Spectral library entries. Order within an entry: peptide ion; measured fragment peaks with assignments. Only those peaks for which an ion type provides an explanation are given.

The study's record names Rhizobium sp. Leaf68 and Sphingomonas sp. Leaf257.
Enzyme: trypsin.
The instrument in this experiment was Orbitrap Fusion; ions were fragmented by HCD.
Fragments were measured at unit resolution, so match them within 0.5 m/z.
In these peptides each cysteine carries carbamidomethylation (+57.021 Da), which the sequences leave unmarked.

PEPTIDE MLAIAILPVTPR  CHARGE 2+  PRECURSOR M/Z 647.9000
157.09 12 y1-H2O
217.11 42 a2
227.15 4 b2-H2O
245.11 47 b2
255.18 4 y2-NH3
272.20 7 y2
288.28 5 a3
298.20 14 b3-H2O
316.18 72 b3
373.11 4 y3
401.24 13 a4
411.38 5 b4-H2O
429.28 12 b4
454.33 3 y4-H2O
455.24 5 y4-NH3
482.30 9 b5-H2O
500.33 27 b5
501.34 3 b5 M+1
552.34 3 y5-NH3
569.34 100 y5
570.30 16 y5 M+1
585.39 6 a6
613.38 14 b6
664.49 3 y6-H2O
682.47 55 y6
683.48 10 y6 M+1
795.57 63 y7
796.50 14 y7 M+1
866.58 84 y8
867.58 18 y8 M+1
979.66 20 y9
980.78 4 y9 M+1
1050.68 19 y10
1051.72 4 y10 M+1
P(correct): 99%

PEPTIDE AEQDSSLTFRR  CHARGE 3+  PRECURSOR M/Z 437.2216
173.11 49 a2
175.12 32 y1
201.11 22 b2
346.74 5 y5++
390.34 17 y6++
424.94 15 y7-H2O++
433.80 100 y7++
461.27 9 y3-NH3
491.38 47 y8++
555.36 66 y9++
562.37 22 y4-NH3
563.33 5 y4-NH3 M+1
610.91 14 y10-H2O++
620.04 17 y10++
P(correct): 99%

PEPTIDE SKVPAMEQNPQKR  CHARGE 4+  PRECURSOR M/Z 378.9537
175.27 44 y1
188.22 11 a2
198.22 13 b2-H2O
216.27 37 b2 or y3++
264.91 35 y4++
297.30 38 b3-H2O
303.29 17 y2
315.33 56 b3
384.29 12 a4
412.34 26 b4
431.34 14 y3
450.25 10 y7++
465.33 10 b5-H2O
466.30 10 b5-NH3
483.37 28 b5
484.34 12 b5 M+1
511.36 12 y4-NH3
516.00 20 y8++
528.36 100 y4
529.34 44 y4 M+1
642.43 40 y5
770.43 17 y6
P(correct): 99%

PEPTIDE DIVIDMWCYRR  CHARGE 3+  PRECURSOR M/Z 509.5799
175.12 7 y1
201.13 66 a2
229.13 15 b2
328.13 8 b3
420.90 3 y5++
486.44 69 y6++
543.95 22 y7++
600.24 19 y8++
637.36 4 y4-NH3
638.27 2 y4-NH3 M+1
650.20 100 y9++
823.42 4 y5-NH3
824.37 2 y5-NH3 M+1
1069.47 4 y7-NH3
1070.46 3 y7-NH3 M+1
P(correct): 99%

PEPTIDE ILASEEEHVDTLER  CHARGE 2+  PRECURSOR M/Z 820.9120
175.10 13 y1
199.21 38 a2
227.17 36 b2
298.23 11 b3
304.13 7 y2
417.12 9 y3
435.40 12 y7++
499.98 4 y8++
518.27 34 y4
519.27 5 y4 M+1
564.42 7 y9++
628.71 9 y10++
633.36 32 y5
634.32 9 y5 M+1
672.44 57 y11++
698.98 17 y12-H2O++
707.98 100 y12++
732.41 31 y6
733.39 4 y6 M+1
764.52 50 y13++
812.10 21 precursor-H2O++
869.48 42 y7
870.43 9 y7 M+1
881.40 4 a8
909.54 10 b8
998.47 20 y8
999.50 5 y8 M+1
1008.51 8 b9
1123.51 4 b10
1127.56 11 y9
1414.66 5 y12
P(correct): 99%

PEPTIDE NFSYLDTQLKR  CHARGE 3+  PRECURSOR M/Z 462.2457
120.10 100 Imm-F
136.09 67 Imm-Y
175.13 62 y1
234.09 100 a2
244.17 12 b2-H2O
245.08 22 b2-NH3
262.05 23 b2
272.82 8 y4++
303.25 19 y2
323.30 51 y5++
331.09 8 b3-H2O
416.30 28 y3
417.30 9 y3 M+1
428.26 8 y7-H2O++
437.41 66 y7++
518.92 37 y8++
544.49 25 y4
545.33 9 y4 M+1
562.40 30 y9++
636.19 15 y10++
645.47 52 y5
646.33 17 y5 M+1
760.46 96 y6
761.43 22 y6 M+1
873.56 61 y7
874.55 16 y7 M+1
P(correct): 99%